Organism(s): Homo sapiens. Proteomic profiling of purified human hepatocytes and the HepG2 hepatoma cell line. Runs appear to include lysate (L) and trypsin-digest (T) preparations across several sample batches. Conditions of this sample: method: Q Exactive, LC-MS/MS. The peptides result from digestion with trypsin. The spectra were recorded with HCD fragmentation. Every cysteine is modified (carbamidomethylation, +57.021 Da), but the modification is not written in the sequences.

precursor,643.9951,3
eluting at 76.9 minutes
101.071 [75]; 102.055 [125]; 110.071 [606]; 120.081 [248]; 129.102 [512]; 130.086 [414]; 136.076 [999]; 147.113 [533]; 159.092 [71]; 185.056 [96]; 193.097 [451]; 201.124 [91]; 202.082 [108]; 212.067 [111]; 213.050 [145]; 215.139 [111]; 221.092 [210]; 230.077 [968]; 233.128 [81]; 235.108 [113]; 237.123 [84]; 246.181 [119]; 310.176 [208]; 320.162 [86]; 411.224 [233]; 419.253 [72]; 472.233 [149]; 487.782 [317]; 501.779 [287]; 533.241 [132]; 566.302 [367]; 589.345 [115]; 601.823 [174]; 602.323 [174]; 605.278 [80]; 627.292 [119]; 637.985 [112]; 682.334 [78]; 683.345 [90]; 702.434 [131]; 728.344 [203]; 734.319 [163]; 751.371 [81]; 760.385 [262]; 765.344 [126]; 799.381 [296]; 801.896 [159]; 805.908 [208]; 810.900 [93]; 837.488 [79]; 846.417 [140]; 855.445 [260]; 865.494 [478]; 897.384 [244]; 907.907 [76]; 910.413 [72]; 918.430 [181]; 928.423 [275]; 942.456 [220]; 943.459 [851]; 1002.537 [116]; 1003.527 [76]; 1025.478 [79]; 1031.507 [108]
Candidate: GYVIRLYHEATTDTYK
Confidence in the match: 0.99
PTMs: none | Calculated mass: 1928.9632 Da | Error: +0.1 ppm | Taxon: Homo sapiens | Precursor neutral mass: 1928.963 Da
Peak identities: Imm-E (102.055), Imm-H (110.071), y1-H2O (129.102), y1-NH3 (130.086), Imm-Y (136.076), y1 (147.113), a2 (193.097), b2 (221.092), y2 (310.176), b3 (320.162), y3 (411.224), b8 2+ (501.779), y9 2+ (533.241), b9 2+ (566.302), b5 (589.345), b10 2+ (601.823), b10 2+ iso1 (602.323), y5 (627.292), precursor-H2O 3+ (637.985), b6 (702.434), y6 (728.344), b13-H2O 2+ (751.371), b13 2+ (760.385), y7 (799.381), b14-H2O 2+ (801.896), y13 2+ (805.908), b14 2+ (810.900), y14 2+ (855.445), b7 (865.494), y8-H2O (910.413), y8 (928.423), b8 (1002.537)